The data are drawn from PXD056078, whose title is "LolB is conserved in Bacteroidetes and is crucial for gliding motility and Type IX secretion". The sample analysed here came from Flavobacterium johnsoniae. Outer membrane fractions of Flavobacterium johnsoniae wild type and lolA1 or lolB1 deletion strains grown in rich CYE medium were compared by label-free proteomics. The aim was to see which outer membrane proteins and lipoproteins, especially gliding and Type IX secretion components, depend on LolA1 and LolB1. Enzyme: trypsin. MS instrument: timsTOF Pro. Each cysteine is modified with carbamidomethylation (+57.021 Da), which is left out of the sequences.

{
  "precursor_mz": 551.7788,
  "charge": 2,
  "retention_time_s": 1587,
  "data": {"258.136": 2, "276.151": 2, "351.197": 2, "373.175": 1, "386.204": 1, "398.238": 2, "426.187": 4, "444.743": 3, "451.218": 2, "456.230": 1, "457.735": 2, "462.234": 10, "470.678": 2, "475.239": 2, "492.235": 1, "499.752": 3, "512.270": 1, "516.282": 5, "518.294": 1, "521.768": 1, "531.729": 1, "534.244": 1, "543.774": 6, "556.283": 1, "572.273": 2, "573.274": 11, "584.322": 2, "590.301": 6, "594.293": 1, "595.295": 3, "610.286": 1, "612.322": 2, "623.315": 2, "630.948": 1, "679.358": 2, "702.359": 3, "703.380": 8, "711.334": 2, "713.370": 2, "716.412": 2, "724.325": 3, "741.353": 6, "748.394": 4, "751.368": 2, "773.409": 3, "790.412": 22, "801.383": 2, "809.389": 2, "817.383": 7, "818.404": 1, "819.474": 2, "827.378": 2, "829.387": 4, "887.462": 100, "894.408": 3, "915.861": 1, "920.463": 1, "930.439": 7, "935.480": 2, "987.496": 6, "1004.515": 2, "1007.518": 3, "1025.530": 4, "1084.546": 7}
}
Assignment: NTPSIQWEK (high)
Modifications: none
Theoretical neutral mass: 1101.5455 Da
Explained intensity: 55%
Backbone bonds with an ion: 6 of 8
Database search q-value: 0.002
Precursor neutral mass: 1101.543 Da
Residues the ladder does not order: N1-T2, E8-K9
Fragment matches:
* 887.462 = y7
* 790.412 = y6
* 573.274 = y4-NH3
* 462.234 = y3
* 703.380 = y5
* 741.353 = internal PSIQWE
* 590.301 = y4
* 623.315 = b6-H2O
* 809.389 = b7-H2O
* 276.151 = y2